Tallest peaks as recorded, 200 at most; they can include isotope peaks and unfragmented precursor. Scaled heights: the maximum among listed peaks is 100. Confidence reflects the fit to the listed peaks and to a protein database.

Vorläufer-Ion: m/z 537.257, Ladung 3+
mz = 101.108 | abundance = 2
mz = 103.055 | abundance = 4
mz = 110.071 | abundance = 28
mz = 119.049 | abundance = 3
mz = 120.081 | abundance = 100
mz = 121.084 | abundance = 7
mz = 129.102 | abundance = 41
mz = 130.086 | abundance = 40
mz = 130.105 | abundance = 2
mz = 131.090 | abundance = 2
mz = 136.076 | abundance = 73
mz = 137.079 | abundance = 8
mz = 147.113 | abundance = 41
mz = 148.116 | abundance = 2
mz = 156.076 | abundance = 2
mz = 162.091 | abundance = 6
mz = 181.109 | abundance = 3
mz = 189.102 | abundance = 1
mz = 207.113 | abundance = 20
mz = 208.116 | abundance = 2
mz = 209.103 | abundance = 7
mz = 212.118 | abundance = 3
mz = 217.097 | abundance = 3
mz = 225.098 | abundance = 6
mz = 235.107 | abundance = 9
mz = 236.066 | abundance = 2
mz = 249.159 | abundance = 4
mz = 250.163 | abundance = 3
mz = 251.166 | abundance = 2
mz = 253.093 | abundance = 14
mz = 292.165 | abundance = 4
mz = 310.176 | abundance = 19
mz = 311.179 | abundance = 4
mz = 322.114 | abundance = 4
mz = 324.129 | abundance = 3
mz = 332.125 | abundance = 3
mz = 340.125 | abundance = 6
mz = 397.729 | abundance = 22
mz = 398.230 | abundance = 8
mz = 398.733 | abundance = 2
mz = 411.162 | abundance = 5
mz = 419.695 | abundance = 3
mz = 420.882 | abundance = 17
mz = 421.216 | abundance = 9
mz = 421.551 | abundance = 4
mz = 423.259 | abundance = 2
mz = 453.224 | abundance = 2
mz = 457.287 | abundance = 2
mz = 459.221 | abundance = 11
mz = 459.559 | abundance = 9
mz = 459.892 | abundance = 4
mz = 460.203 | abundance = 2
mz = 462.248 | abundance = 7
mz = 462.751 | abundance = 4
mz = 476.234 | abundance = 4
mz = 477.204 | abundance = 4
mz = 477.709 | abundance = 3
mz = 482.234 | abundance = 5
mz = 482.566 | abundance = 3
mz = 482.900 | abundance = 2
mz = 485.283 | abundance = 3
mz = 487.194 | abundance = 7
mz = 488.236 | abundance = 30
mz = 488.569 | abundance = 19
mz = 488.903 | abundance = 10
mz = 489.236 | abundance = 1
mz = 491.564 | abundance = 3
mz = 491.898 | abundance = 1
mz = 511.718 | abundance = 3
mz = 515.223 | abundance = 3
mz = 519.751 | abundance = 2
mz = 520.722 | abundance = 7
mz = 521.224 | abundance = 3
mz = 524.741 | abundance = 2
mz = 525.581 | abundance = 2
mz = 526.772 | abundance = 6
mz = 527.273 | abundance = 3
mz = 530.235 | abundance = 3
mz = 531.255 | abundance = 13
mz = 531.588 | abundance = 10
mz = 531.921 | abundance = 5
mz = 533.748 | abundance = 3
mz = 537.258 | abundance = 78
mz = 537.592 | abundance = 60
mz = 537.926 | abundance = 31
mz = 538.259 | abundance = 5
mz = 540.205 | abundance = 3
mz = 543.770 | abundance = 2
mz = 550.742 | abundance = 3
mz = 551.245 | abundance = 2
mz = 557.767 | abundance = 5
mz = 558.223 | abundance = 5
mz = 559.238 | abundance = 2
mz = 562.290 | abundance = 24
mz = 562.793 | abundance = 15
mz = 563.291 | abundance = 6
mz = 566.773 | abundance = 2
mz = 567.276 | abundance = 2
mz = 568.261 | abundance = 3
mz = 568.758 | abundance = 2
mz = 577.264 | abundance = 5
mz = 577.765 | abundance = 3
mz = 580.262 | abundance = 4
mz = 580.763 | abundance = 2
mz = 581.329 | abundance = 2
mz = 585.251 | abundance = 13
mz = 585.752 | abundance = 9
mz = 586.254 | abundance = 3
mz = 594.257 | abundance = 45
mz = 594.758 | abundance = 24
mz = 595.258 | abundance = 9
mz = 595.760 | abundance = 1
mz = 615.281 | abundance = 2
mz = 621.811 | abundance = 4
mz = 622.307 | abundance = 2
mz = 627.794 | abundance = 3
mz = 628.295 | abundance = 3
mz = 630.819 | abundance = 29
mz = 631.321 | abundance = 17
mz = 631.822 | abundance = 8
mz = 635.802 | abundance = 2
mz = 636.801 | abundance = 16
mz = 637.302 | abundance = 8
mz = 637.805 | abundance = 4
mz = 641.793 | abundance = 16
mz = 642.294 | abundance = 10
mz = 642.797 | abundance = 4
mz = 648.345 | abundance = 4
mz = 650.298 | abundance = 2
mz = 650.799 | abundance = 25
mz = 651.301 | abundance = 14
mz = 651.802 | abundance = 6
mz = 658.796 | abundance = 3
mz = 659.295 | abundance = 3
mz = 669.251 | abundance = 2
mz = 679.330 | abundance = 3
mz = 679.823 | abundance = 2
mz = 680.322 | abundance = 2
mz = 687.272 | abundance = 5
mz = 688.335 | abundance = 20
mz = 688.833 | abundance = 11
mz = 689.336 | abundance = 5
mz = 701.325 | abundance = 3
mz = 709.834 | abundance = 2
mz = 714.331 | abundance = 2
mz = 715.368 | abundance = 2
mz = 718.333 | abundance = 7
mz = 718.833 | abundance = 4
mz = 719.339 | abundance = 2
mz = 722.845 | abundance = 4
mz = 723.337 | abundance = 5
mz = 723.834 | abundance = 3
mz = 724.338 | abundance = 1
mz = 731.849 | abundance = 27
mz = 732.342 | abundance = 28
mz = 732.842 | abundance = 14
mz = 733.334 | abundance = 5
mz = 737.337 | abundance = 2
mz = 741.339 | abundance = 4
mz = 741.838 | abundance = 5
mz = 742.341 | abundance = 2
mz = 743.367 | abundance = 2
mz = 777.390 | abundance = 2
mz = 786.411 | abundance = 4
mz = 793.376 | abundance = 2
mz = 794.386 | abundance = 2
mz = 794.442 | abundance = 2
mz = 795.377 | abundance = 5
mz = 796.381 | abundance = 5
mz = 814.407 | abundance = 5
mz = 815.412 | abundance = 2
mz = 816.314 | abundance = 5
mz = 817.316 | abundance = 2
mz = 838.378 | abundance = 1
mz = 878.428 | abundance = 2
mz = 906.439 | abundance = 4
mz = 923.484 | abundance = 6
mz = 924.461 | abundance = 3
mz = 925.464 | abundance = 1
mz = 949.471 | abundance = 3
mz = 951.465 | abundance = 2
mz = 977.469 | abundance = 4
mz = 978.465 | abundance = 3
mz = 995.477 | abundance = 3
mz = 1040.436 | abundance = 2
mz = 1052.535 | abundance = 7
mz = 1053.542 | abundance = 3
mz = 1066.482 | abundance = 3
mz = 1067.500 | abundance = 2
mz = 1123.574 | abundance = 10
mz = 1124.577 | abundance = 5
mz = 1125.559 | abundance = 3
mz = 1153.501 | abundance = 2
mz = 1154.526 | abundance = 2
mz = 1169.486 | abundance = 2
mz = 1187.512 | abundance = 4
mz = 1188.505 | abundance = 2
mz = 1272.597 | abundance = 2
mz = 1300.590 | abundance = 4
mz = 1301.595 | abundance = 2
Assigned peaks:
- 101.108: immonium K
- 110.071: immonium H
- 120.081: immonium F
- 121.084: immonium F isotope
- 129.102: y_1-H2O
- 130.086: y_1-NH3
- 130.105: y_1-H2O isotope
- 131.090: y_1-NH3 isotope
- 136.076: immonium Y
- 137.079: immonium Y isotope
- 147.113: y_1
- 148.116: y_1 isotope
- 181.109: int. HA-CO
- 207.113: a_2
- 208.116: a_2 isotope
- 209.103: int. HA
- 217.097: b_2-H2O
- 225.098: int. DH-CO
- 235.107: b_2
- 253.093: int. DH
- 292.165: y_2-H2O
- 310.176: y_2
- 311.179: y_2 isotope
- 322.114: int. SDH-H2O
- 324.129: int. DHA
- 332.125: b_3-H2O
- 340.125: int. SDH
- 397.729: y_7++
- 398.230: y_7++ isotope
- 398.733: y_7++ 2nd isotope
- 411.162: int. SDHA
- 420.882: y_11+++
- 421.216: y_11+++ isotope
- 421.551: y_11+++ 2nd isotope
- 423.259: y_3
- 459.221: y_12+++
- 459.559: y_12+++ isotope
- 459.892: y_12+++ 2nd isotope
- 462.248: y_8++
- 462.751: y_8++ isotope
- 487.194: b_4
- 488.236: y_13+++
- 488.569: y_13+++ isotope
- 488.903: y_13+++ 2nd isotope
- 489.236: y_13+++ 3rd isotope
- 515.223: b_9++
- 526.772: y_9++
- 527.273: y_9++ isotope
- 531.255: precursor-H2O+++
- 531.588: precursor-H2O+++ isotope
- 531.921: precursor-H2O+++ 2nd isotope
- 537.258: precursor+++
- 537.592: precursor+++ isotope
- 537.926: precursor+++ 2nd isotope
- 538.259: precursor+++ 3rd isotope
- 550.742: b_10++
- 551.245: b_10++ isotope
- 562.290: y_10++
- 562.793: y_10++ isotope
- 563.291: y_10++ 2nd isotope
- 581.329: y_5
- 585.251: b_11-H2O++
- 585.752: b_11-H2O++ isotope
- 586.254: b_11-H2O++ 2nd isotope
- 594.257: b_11++
- 594.758: b_11++ isotope
- 595.258: b_11++ 2nd isotope
- 595.760: b_11++ 3rd isotope
- 621.811: y_11-H2O++
- 622.307: y_11-H2O++ isotope
- 630.819: y_11++
- 631.321: y_11++ isotope
- 631.822: y_11++ 2nd isotope
- 641.793: b_12-H2O++
- 642.294: b_12-H2O++ isotope
- 642.797: b_12-H2O++ 2nd isotope
- 650.799: b_12++
- 651.301: b_12++ isotope
- 651.802: b_12++ 2nd isotope
- 679.330: y_12-H2O++
- 687.272: b_6
- 688.335: y_12++
- 688.833: y_12++ isotope
- 689.336: y_12++ 2nd isotope
- 722.845: y_13-H2O++
- 731.849: y_13++
- 816.314: b_7
- 817.316: b_7 isotope
- 1052.535: y_9
- 1053.542: y_9 isotope
- 1123.574: y_10
- 1124.577: y_10 isotope
- 1169.486: b_11-H2O
- 1187.512: b_11
- 1272.597: a_12
- 1300.590: b_12
- 1301.595: b_12 isotope
Call: FSDHAEEGRASIYK [firm, 99%]
PTMs: none
Share of listed intensity explained: 78%
Measured neutral mass: 1608.749 Da

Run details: Origin (species): Homo sapiens. The peptides come from proteins digested with trypsin. Fragment ions were generated by HCD.